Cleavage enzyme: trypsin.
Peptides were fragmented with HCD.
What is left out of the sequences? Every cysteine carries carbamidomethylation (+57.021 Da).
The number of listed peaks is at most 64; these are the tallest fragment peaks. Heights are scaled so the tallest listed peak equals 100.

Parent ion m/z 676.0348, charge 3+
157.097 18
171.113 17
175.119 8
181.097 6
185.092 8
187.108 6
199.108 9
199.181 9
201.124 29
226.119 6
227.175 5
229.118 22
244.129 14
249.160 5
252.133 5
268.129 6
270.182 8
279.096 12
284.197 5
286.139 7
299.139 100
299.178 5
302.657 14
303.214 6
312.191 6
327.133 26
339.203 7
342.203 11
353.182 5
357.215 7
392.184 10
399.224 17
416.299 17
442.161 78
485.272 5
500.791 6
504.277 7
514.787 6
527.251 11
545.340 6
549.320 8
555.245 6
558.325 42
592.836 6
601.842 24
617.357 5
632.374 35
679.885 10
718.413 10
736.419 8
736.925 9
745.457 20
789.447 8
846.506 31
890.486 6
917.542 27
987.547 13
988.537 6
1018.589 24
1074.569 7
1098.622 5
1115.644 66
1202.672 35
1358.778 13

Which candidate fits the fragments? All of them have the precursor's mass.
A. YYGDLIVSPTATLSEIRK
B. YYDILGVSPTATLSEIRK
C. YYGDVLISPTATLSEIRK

Option: B; peptide: YYDILGVSPTATLSEIRK.

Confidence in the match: very high, 99%
Explained peaks:
ion	m/z
y2	303.214
y3	416.299
y4	545.340
y5	632.374
y6	745.457
y7	846.506
y8	917.542
y9	1018.589
y10	1115.644
y10^2	558.325
y11	1202.672
y11^2	601.842
y13^2	679.885
b2	327.133
b3	442.161
b4	555.245
y9-H2O^2	500.791
y10-NH3	1098.622
y10-H2O^2	549.320
y11-H2O^2	592.836
a2	299.139
a4	527.251
int GV	157.097
int LG	171.113
int PT-H2O	181.097
int SP	185.092
int VS	187.108
int PT	199.108
int IL-CO	199.181
int LS	201.124
int GVS-H2O	226.119
int IL	227.175
int DI	229.118
int GVS	244.129
int SPT-H2O	268.129
int LGV	270.182
int YD	279.096
int ILG	284.197
int SPT	286.139
int DIL	342.203
int LGVS	357.215
int YDI	392.184
int DILG	399.224